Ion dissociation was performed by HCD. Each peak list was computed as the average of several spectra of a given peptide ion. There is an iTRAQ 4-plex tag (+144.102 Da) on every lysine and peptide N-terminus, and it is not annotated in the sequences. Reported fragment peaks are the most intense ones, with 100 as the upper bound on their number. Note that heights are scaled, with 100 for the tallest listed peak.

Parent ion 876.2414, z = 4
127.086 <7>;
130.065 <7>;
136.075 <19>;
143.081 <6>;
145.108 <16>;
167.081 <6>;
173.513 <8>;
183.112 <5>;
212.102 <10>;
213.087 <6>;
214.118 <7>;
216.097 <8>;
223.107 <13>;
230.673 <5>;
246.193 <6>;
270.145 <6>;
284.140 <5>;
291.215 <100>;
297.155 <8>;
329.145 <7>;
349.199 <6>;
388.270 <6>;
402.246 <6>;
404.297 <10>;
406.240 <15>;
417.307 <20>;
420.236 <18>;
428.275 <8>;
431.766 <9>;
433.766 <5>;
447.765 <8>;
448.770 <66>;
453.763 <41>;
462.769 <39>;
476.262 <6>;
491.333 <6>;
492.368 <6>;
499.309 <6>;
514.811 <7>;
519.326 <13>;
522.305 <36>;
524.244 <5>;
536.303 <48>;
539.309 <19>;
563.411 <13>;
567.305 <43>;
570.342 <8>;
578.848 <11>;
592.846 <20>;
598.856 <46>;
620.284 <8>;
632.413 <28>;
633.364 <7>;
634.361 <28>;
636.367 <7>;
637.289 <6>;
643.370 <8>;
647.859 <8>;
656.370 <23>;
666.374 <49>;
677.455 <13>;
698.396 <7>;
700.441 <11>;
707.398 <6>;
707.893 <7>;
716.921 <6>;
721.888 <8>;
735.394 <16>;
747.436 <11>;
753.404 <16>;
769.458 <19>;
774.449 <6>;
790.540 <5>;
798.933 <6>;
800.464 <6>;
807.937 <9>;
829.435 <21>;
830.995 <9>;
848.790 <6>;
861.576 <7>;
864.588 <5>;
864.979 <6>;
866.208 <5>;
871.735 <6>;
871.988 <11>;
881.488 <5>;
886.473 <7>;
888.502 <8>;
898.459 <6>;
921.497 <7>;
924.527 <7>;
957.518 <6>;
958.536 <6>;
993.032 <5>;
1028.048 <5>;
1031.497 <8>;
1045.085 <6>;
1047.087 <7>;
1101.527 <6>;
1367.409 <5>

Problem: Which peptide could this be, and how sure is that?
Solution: KPWSHFLTQSNIDIAKDEVIDLIDK
Reliability: very strong, 99%

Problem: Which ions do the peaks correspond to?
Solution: cleaved tag = 145.108, y1+ = 291.215, y2+ = 406.240, b1+ = 417.307, b5-H2O++ = 453.763, b5++ = 462.769, y3+ = 519.326, b6++ = 536.303, b7++ = 592.846, y4+ = 632.413, b8-H2O++ = 634.361, b8++ = 643.370, b9-H2O++ = 698.396, b3+ = 700.441, b9++ = 707.398, b9++ 13C = 707.893, y5+ = 747.436, b4-H2O+ = 769.458, b11-H2O++ = 798.933, b11++ = 807.937, precursor-H2O++++ = 871.735, precursor-NH3++++ = 871.988, b19+++ = 881.488, b5+ = 924.527, b21+++ = 957.518, y16++ = 1045.085

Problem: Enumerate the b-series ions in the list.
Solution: b1, b3, b5, b6, b7, b8, b9, b11, b19 and b21.

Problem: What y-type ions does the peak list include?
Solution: y1, y2, y3, y4, y5 and y16.

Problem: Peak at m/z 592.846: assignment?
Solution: The ion b7++ gives the peak at m/z 592.846; it corresponds to the first 7 residues (KPWSHFL), charge 2+.